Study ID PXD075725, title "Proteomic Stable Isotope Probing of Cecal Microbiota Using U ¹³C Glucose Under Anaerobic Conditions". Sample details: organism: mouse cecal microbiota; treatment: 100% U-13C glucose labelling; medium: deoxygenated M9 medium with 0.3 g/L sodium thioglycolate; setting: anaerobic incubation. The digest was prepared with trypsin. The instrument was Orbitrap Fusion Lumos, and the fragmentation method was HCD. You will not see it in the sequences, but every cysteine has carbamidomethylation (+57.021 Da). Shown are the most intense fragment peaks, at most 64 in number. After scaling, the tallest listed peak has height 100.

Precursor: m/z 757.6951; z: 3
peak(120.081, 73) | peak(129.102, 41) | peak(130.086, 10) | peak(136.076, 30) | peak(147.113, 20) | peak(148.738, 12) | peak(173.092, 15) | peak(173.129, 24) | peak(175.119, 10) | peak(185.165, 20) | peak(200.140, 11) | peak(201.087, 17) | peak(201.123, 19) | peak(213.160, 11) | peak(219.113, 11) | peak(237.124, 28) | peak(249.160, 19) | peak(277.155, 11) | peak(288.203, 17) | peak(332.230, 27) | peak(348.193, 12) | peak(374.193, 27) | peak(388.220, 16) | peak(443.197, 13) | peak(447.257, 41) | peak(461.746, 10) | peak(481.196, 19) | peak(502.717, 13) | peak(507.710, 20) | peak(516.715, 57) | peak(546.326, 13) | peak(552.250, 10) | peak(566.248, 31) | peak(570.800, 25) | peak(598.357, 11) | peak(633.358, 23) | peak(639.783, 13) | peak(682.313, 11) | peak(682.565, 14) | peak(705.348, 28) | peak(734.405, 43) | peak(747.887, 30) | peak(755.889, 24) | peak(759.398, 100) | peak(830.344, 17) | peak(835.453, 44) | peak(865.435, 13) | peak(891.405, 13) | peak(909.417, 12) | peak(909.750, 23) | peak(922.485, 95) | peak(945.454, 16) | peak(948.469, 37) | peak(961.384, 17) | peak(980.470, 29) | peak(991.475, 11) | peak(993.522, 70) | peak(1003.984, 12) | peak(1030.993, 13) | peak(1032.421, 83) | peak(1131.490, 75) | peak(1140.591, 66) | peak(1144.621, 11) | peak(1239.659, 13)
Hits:
#1 TYGGHGEQMAVFASTTSVN[Deamidated]GKK - secure
PTMs: deamidation on N19 | Chemical formula: C97H151N27O34S | Mass error: -0.1 ppm | Intensity explained: 61% | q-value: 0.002 | Measured neutral mass: 2270.063 Da | Residues whose order the peaks leave open: T1-Y2, G3-Q8, G20-K21
Fragment annotation: 922.485 y9; 1032.421 b10; 1131.490 b11; 120.081 Imm-F; 993.522 y10; 1140.591 y11; 516.715 b10^2+; 835.453 y8; 734.405 y7; 447.257 y4; 129.102 y1-H2O; 566.248 b11^2+; 136.076 Imm-Y; 237.124 a2; 332.230 y3; 570.800 y11^2+; 633.358 y6; 147.113 y1; 507.710 b10-H2O^2+; 481.196 b9^2+; 830.344 b8; 961.384 b9; 639.783 b12^2+; 546.326 y5; 1239.659 y12; 1003.984 y20^2+; 219.113 int. FA; 130.086 y1-NH3; 461.746 y9^2+